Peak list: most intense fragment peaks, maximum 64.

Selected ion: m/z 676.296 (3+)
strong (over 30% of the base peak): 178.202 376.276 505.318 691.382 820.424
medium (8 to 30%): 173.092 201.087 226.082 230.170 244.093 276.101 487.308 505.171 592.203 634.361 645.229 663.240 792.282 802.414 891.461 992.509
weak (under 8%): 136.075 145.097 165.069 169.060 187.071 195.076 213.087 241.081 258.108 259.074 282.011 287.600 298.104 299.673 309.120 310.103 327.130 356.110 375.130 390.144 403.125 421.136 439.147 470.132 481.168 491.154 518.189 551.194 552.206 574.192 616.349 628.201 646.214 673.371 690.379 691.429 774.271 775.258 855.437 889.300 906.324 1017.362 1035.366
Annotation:
376.276,y1
505.318,y2
634.361,y3
691.382,y4
820.424,y5
891.461,y6
992.509,y7
276.101,b2
390.144,b3
505.171,b4
592.203,b5
663.240,b6
792.282,b7
906.324,b8
1035.366,b9
487.308,y2-H2O
616.349,y3-H2O
673.371,y4-H2O
802.414,y5-H2O
259.074,b2-NH3
574.192,b5-H2O
645.229,b6-H2O
646.214,b6-NH3
774.271,b7-H2O
775.258,b7-NH3
889.300,b8-NH3
1017.362,b9-H2O
145.097,int TA-CO
169.060,int EG-H2O
173.092,int TA
187.071,int EG
201.087,int AE
226.082,int EN-H2O
244.093,int EN
258.108,int AEG
230.170,whole tag
Putative peptide: M(+15.99)QNDSAENETAEGEEK(+229.16)
ID confidence: 99%
Modifications: oxidation on M1 and a TMT 6/10/11-plex tag on K16 | Molecular formula: C76[13C]4H128N21[15N]O37S | Intensity explained: 78% | Organism: Mus musculus | Neutral mass: 2025.866 Da

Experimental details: Sample organism: Mus musculus. Experimental condition: run type: fraction series; material: liver; genotype: Hlcs floxed; time: 24 h fasted; tmt mix: eGFP-injected control and iCre-injected Hlcs liver knockout; fraction: 2. Protein cleavage by trypsin. Spectra from Orbitrap Fusion Lumos, fragmentation method HCD.